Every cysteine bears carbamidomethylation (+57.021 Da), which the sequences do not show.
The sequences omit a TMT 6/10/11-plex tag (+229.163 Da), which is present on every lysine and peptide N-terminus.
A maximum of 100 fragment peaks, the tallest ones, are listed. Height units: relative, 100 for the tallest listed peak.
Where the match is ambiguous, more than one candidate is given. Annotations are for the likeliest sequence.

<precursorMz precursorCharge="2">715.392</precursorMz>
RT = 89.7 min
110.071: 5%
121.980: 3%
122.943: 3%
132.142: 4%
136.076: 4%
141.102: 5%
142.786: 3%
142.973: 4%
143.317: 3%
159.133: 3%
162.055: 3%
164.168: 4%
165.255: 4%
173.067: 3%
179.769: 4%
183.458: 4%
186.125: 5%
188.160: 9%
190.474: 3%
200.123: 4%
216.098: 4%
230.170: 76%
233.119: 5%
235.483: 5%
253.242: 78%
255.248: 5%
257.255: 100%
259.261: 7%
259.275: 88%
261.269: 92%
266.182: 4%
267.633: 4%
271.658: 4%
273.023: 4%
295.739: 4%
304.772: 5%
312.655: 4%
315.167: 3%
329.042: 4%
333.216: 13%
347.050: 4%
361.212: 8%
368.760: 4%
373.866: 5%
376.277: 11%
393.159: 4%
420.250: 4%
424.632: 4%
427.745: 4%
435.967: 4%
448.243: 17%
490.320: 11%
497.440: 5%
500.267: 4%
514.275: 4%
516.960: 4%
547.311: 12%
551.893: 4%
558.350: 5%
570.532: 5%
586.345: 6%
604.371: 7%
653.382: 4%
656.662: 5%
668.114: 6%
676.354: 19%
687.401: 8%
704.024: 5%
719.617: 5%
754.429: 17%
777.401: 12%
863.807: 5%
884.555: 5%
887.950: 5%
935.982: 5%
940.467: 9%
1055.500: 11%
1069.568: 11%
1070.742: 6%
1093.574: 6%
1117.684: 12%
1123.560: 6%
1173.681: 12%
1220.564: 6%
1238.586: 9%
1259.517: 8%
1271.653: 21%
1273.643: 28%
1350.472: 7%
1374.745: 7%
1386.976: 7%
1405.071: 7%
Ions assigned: 376.28 [y1], 490.32 [y2], 653.38 [y3], 754.43 [y4], 1069.57 [y7], 361.21 [b1], 448.24 [b2], 547.31 [b3], 676.35 [b4], 777.40 [b5], 940.47 [b6], 333.22 [a1], 420.25 [a2], 136.08 [Y immonium], 230.17 [whole tag]
ID: MSVETYNK
Estimated probability: 99%
Modified residues: only the fixed ones | Explained intensity: 23% | Backbone bonds with an ion: 7 of 7 | Organism: Mytilus galloprovincialis | Residues the ladder does not order: none

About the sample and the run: Biological source: Mytilus galloprovincialis. Sample conditions: run type: fraction series; material: gills; mixed conditions: control, solvent control (acetone) and TDCPP 10 µg/L at 7 and 28 days; extract: high pH reversed-phase peptide fraction; fraction: fraction 5. The sample was digested using trypsin. Instrument | LTQ Orbitrap Elite.